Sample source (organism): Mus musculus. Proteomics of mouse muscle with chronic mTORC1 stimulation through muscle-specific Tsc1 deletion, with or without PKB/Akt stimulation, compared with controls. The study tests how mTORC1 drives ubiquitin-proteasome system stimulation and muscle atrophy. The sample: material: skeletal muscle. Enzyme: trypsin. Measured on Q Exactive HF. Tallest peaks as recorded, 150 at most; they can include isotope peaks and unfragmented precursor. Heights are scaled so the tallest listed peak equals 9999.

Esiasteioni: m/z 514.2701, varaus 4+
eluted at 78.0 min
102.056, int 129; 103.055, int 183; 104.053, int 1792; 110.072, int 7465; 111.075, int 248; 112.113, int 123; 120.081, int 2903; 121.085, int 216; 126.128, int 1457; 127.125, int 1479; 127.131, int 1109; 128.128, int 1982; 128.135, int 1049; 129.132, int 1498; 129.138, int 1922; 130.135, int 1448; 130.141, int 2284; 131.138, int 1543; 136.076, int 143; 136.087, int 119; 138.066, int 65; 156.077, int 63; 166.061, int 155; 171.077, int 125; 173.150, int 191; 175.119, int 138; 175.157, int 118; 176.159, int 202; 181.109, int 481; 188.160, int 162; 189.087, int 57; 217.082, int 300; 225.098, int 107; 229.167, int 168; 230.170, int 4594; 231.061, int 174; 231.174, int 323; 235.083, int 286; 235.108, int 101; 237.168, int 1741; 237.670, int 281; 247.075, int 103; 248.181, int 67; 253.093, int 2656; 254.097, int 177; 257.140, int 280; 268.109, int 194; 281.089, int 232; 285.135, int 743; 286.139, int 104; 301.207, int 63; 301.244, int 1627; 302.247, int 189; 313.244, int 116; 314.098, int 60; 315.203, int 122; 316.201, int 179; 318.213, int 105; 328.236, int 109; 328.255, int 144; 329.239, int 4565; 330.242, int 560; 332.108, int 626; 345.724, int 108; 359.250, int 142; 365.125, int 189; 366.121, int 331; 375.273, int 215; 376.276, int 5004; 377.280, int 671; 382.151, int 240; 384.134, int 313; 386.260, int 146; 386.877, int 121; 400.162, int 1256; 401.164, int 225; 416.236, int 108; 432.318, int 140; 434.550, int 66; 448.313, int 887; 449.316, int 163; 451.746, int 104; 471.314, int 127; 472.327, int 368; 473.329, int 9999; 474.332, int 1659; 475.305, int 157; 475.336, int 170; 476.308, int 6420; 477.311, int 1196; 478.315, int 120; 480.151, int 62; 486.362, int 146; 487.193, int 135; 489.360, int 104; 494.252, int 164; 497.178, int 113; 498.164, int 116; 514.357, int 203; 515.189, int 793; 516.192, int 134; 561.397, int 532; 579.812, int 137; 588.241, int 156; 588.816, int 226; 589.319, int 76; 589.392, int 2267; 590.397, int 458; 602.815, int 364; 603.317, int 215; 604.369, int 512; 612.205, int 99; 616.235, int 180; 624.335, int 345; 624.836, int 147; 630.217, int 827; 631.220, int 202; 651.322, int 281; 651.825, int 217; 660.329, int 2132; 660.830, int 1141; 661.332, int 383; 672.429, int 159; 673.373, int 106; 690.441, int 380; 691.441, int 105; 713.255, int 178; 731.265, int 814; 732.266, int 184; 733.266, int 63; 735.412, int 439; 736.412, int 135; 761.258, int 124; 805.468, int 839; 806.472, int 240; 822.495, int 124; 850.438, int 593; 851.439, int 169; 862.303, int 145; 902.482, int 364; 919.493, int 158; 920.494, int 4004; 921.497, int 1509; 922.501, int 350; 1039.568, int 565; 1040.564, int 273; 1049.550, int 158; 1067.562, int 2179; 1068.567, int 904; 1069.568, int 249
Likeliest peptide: (+229.16)-VFITDDFHDMMPK(+229.16) (0.99)
Mods: a TMT 6/10/11-plex tag on the N-terminus and a TMT 6/10/11-plex tag on K13
Formula: C88[13C]8H146N18[15N]2O25S2
Theoretical neutral mass: 2053.0419 Da
Matched intensity: 89%
Bond coverage: 12 of 12
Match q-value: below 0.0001
Protein: Endoplasmin (Hsp90b1, P08113)
Protein positions: 416-428
Order not shown by the fragments: none
Fragment annotation: y2 473.329, immonium H 110.072, b2 476.308, y1 376.276, tag ion 230.170, b1 329.239, b6 920.494, immonium F 120.081, int(HD) 253.093, reporter 130.141, b3 589.392, b7 1067.562, b9++ 660.329, reporter 128.128, reporter 129.138, immonium M 104.053, y2++ 237.168, y2 isotope 474.332, a1 301.244, reporter 131.138, b6 isotope 921.497, reporter 129.132, reporter 127.125, reporter 126.128, reporter 130.135, int(DFH) 400.162, b2 isotope 477.311, b9++ isotope 660.830, reporter 127.131, reporter 128.135, b7 isotope 1068.567, a2 448.313, b5 805.468, int(DDFH) 515.189, int(FH) 285.135, y1 isotope 377.280, int(TDD) 332.108, y5 850.438, a7 1039.568, b1 isotope 330.242, a3 561.397, y3 604.369, b3 isotope 590.397, y4 735.412, b9++ 2nd isotope 661.332, b4 690.441, b8++ 602.815, b6-H2O 902.482, b6 2nd isotope 922.501, tag ion isotope 231.174, int(HDM) 384.134, int(TD) 217.082, y2++ isotope 237.670, b9-H2O++ 651.322, int(FH-CO) 257.140, a7 isotope 1040.564, b7 2nd isotope 1069.568, immonium H isotope 111.075, b5 isotope 806.472, int(DFH) isotope 401.164, b9-H2O++ isotope 651.825, immonium F isotope 121.085, b8++ isotope 603.317, a1 isotope 302.247, int(HD) isotope 254.097, int(DD) 231.061, y2 2nd isotope 475.336, y5 isotope 851.439, y6++ 494.252, a2 isotope 449.316, b4-H2O 672.429, b7-H2O 1049.550, y1-NH3 359.250, y4 isotope 736.412, int(DDFH) isotope 516.192, b2 2nd isotope 478.315, int(HD-CO) 225.098, b4 isotope 691.441, int(FH) isotope 286.139, int(DM) 247.075, int(TDD-H2O) 314.098, int(TD-CO) 189.087